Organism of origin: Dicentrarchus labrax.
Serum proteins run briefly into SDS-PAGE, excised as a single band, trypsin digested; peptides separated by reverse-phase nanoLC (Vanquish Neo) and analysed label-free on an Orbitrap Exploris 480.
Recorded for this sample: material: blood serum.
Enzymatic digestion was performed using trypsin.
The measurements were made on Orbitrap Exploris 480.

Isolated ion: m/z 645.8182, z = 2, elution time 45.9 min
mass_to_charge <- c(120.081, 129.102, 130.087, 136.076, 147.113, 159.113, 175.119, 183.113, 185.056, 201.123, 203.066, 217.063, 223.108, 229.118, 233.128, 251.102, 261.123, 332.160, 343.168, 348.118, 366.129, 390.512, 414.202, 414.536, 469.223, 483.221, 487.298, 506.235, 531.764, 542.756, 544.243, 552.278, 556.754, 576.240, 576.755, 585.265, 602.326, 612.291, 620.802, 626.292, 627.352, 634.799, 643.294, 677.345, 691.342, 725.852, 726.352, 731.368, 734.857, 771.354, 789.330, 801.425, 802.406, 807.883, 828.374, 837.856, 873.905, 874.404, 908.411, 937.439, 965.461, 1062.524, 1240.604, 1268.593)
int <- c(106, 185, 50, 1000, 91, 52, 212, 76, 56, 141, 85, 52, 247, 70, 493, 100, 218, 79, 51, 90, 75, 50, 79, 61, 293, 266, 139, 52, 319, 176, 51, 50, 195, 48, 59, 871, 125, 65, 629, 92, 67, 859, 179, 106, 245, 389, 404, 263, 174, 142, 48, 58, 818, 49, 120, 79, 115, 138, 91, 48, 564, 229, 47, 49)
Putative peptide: LDPYAQ[+0.9840]DLQAR (99%)
Modifications: deamidation on Q6
Chemical formula: C56H87N15O20
Monoisotopic mass: 1289.6252 Da
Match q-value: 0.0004
From protein: Apolipoprotein A-IV (A0A8C4DD04)
Residues: 264-274
Protein's organism: Dicentrarchus labrax
Residues whose order the peaks leave open: L1-D2, L8-A10
Peak labels: 136.076 -> imm Y | 175.119 -> y1 | 201.123 -> a2 | 229.118 -> b2 | 332.160 -> int PYA | 487.298 -> y4 | 531.764 -> y9++ | 602.326 -> y5 | 731.368 -> y6 | 802.406 -> y7 | 965.461 -> y8 | 1062.524 -> y9